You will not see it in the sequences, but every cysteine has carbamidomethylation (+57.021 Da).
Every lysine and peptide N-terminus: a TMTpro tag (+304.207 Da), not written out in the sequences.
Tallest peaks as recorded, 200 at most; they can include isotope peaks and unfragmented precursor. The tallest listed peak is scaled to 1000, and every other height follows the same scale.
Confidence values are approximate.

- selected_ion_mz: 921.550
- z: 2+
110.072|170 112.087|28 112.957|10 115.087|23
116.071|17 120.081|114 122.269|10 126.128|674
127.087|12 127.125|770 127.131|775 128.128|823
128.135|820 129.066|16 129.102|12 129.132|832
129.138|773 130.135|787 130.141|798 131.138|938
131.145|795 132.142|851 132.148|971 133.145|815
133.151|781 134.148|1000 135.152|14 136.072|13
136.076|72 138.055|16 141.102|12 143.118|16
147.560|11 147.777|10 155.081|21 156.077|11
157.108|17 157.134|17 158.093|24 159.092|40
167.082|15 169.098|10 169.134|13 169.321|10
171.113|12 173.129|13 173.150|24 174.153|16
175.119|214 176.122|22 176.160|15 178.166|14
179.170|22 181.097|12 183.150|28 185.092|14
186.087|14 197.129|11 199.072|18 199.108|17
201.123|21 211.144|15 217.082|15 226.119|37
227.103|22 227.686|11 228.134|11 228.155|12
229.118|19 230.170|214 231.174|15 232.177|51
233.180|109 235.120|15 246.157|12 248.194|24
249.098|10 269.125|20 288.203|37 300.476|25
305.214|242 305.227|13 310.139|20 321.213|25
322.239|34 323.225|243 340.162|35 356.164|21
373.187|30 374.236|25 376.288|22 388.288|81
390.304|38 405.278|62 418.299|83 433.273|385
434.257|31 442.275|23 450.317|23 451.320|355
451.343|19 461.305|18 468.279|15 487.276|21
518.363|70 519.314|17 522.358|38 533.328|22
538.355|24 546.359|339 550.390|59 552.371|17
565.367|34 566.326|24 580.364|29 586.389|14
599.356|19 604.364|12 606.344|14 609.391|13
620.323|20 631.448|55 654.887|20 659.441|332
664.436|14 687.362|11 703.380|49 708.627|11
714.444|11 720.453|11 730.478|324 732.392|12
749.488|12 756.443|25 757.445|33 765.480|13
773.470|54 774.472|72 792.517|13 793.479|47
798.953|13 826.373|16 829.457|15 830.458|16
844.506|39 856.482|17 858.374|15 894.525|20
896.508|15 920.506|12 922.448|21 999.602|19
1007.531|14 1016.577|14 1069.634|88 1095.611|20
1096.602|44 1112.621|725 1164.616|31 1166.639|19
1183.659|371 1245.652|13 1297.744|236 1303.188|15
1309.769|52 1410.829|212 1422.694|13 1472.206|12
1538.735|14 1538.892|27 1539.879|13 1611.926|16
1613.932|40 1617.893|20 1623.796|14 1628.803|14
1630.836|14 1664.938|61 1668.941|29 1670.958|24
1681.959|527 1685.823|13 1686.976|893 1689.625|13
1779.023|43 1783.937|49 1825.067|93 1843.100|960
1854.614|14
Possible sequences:
#1 QLLAPGNAPGAFLIR	0.99
Chemical formula: C79[13C]7H141N21[15N]2O21; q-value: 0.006; Protein's organism: Python bivittatus
Peak assignments:
134.15 reporter ion
132.15 reporter ion
131.14 reporter ion
132.14 reporter ion
129.13 reporter ion
128.13 reporter ion
128.14 reporter ion
133.15 reporter ion
130.14 reporter ion
131.15 reporter ion
130.14 reporter ion
133.15 reporter ion
127.13 reporter ion
129.14 reporter ion
127.13 reporter ion
1112.62 y11
126.13 reporter ion
433.27 b1
1183.66 y12
546.36 b2
659.44 b3
730.48 b4
305.21 tag ion
175.12 y1
120.08 imm. F
1069.63 b8
518.36 a2
405.28 a1
631.45 a3
773.47 y7
844.51 y8
226.12 internal-APG
288.20 y2
340.16 internal-APGN
373.19 internal-PGAF
112.09 imm. R-NH3
756.44 y7-NH3
158.09 y1-NH3
176.12 y1 iso1
269.13 internal-PGN
1166.64 y12-NH3
599.36 internal-PGAFLI
157.11 y1-H2O
135.15 reporter ion

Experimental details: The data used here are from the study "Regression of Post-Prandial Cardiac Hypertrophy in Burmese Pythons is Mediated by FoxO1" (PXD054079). The sample is from Python bivittatus. Enzyme used for proteolysis: trypsin. Source instrument: Q Exactive HF-X. Note that fragments of known charge are reported as if singly charged.